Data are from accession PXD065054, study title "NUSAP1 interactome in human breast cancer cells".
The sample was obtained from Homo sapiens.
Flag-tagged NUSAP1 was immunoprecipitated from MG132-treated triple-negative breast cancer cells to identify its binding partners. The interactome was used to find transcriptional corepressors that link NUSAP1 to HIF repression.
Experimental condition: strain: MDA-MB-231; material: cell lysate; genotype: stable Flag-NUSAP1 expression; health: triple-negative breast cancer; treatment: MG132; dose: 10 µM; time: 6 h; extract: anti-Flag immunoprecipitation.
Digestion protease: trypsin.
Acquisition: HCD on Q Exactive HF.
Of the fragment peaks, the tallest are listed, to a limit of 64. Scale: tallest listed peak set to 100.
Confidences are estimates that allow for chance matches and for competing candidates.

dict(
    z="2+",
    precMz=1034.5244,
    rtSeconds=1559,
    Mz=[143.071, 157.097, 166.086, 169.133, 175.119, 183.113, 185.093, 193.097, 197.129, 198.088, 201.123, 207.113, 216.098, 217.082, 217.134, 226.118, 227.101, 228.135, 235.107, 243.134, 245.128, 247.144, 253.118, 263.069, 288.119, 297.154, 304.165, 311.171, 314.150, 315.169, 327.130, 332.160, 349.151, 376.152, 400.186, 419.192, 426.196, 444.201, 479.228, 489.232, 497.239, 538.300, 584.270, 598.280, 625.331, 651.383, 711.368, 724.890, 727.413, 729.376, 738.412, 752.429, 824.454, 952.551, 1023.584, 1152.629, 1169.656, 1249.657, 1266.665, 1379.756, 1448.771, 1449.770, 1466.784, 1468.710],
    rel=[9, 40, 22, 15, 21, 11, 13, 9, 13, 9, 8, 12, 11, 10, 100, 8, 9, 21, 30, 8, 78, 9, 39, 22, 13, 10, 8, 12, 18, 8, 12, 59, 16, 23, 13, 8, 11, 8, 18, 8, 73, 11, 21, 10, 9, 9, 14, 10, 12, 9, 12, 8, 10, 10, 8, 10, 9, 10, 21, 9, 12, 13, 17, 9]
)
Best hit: VGASEATLLNMLNISPFSFG 0.80
Assignments:
157.097,b2
228.135,b3
315.169,b4
729.376,b8
297.154,b4-H2O
426.196,b5-H2O
497.239,b6-H2O
598.280,b7-H2O
711.368,b8-H2O
824.454,b9-H2O